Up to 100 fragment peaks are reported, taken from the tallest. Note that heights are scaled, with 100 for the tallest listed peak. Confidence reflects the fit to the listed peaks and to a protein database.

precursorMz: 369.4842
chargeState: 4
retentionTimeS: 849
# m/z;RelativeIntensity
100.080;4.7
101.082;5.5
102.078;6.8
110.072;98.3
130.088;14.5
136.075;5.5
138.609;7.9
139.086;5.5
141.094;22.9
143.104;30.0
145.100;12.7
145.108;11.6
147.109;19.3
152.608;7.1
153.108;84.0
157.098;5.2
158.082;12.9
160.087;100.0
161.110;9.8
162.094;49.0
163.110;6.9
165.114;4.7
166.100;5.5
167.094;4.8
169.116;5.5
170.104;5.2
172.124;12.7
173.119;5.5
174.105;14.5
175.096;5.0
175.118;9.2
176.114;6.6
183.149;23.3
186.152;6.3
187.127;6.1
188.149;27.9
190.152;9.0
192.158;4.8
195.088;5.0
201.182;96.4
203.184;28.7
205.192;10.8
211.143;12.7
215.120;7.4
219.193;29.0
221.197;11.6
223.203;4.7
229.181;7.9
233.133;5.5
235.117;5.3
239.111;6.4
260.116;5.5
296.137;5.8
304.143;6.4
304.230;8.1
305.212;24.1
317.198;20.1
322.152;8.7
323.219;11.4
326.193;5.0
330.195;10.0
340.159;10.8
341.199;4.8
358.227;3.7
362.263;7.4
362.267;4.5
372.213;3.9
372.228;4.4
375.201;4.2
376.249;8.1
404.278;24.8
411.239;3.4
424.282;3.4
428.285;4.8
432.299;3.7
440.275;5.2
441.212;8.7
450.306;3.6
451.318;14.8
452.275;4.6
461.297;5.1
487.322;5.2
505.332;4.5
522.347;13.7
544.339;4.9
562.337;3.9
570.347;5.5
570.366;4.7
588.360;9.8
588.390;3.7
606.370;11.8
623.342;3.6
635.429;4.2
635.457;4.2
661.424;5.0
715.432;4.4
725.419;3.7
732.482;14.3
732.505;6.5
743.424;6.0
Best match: [+304.2054]-VTTHPLAK[+304.2054] (confidence 99%)
Modified residues: an iTRAQ 8-plex tag on the N-terminus and an iTRAQ 8-plex tag on K8
Molecular formula: C53[13C]14H115N17[15N]2O17
Precursor mass error: -3.5 ppm
Bond coverage: 7 of 7
Source protein: Parkinson disease protein 7 homolog (Park7, Q99LX0)
Organism: Mus musculus
Measured neutral mass: 1473.908 Da
Peak assignments: 110.07 immonium H, 305.21 cleaved tag, 358.23 y4-NH3++, 372.23 b4++, 404.28 b1, 451.32 y1, 487.32 b2-H2O, 505.33 b2, 522.35 y2, 588.36 b3-H2O, 606.37 b3, 635.43 y3, 715.43 a4, 725.42 b4-H2O, 732.48 y4, 743.42 b4

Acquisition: Sample species: Mus musculus. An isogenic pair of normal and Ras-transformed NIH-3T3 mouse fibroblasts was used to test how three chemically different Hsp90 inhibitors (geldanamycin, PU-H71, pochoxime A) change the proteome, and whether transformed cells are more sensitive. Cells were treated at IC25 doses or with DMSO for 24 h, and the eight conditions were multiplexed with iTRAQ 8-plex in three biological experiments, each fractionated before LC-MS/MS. Experimental condition: material: cultured fibroblast cells; time: 24 h treatment; medium: DMEM with 10% fetal bovine serum; mixed in run: normal NIH-3T3 and Ras-transformed NIH-3T3 cells treated with vehicle (DMSO), geldanamycin, PU-H71 or pochoxime A. Proteolytic enzyme: trypsin. Mass spectrometer: TripleTOF 5600.